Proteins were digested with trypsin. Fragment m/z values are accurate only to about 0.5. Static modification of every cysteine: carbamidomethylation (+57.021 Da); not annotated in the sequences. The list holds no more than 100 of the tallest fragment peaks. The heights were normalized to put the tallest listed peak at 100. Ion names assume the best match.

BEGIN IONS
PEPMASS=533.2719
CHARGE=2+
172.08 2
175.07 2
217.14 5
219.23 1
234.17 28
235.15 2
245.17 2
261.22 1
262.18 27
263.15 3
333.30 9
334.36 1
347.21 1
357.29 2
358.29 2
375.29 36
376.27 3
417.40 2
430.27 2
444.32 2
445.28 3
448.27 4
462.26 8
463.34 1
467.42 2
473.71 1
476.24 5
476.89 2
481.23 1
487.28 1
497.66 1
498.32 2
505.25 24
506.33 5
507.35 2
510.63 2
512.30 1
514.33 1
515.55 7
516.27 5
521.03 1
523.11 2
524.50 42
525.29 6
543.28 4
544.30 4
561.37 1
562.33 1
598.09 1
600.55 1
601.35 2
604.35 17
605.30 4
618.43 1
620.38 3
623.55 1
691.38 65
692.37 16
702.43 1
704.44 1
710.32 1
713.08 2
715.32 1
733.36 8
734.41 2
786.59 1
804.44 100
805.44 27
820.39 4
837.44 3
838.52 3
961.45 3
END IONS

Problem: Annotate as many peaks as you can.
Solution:
  333.30 y2 +WK
  448.27 y3 +D
  505.25 y4 +G
  604.35 y5 +V
  691.38 y6 +S
  804.44 y7 +L
  476.24 y8^2 +F
  262.18 b2 +NF
  375.29 b3 +L
  462.26 b4 +S
  733.36 b7 +VGD
  430.27 y3-H2O
  358.29 b3-NH3
  444.32 b4-H2O
  445.28 b4-NH3
  543.28 b5-H2O
  544.30 b5-NH3
  234.17 a2
  524.50 parent-H2O^2
  376.27 b3 M+1
  463.34 b4 M+1
  506.33 y4 M+1
  605.30 y5 M+1
  692.37 y6 M+1
  734.41 b7 M+1
  805.44 y7 M+1

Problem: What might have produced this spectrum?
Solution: NFLSVGDWK
Match probability: 99%

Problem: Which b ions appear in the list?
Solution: b2, b3, b4 and b7.

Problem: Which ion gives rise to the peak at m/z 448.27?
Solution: You are looking at y3 at m/z 448.27, which corresponds to the last 3 residues (DWK), charge 1+.

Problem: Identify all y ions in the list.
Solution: y2, y3, y4, y5, y6, y7 and y8.